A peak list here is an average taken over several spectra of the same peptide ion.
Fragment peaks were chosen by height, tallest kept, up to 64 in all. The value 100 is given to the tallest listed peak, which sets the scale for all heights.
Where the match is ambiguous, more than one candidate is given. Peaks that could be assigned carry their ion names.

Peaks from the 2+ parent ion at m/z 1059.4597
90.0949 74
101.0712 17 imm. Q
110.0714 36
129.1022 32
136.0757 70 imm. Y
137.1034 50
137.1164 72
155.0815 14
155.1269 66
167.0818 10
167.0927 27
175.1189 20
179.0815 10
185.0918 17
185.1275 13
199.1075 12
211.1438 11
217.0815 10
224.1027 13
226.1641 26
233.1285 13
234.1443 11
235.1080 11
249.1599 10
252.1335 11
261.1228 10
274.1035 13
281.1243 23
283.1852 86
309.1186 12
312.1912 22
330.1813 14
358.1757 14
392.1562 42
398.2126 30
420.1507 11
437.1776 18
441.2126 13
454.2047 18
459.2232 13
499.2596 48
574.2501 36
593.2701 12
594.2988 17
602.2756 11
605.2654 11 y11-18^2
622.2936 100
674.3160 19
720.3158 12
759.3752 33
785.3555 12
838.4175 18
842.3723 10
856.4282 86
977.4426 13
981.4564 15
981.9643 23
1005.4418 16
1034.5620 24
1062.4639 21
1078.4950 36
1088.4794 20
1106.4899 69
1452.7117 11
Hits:
1) (cm)-AQGNMPAYGYTPPYTDGAK(cm) - 60%

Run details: Organism: Escherichia coli. The experiment used HCD for fragmentation.